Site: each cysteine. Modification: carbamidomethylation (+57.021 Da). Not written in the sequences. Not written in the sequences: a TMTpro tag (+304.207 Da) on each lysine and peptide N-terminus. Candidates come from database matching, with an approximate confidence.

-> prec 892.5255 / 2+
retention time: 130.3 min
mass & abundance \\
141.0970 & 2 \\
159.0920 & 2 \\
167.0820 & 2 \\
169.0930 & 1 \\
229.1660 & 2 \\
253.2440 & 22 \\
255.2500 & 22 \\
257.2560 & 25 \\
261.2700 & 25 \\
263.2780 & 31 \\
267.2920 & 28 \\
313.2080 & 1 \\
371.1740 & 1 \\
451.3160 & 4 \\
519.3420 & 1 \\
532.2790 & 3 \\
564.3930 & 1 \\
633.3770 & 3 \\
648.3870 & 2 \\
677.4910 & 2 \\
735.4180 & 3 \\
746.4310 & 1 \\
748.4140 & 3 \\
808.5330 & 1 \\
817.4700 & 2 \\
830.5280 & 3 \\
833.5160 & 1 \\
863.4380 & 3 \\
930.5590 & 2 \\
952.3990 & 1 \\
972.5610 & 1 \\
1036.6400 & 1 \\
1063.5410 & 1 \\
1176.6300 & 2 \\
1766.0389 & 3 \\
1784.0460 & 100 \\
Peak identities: 451.3160 is y1, 519.3420 is b2, 564.3930 is y2, 677.4910 is y3, 748.4140 is b4, 808.5330 is y4, 863.4380 is b5, 1036.6400 is y6, 1784.0460 is prec
Candidate: TLDNDIMLIK
ID confidence: 90%
Runners-up: n/a
Mods: only the fixed ones; Chemical formula: C67[13C]14H140N14[15N]4O23S; Calculated mass: 1783.0411 Da; Share of listed intensity explained: 38%; Backbone bonds with an ion: 7 of 9; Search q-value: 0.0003

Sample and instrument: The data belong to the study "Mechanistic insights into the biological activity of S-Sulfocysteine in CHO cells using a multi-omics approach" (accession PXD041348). Sample origin: Cricetulus griseus. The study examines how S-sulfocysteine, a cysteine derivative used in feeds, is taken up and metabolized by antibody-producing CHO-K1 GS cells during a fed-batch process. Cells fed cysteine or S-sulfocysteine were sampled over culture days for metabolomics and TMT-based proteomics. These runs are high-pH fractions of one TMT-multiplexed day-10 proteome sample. The protein sample was treated with trypsin for digestion. MS/MS acquired on timsTOF Pro.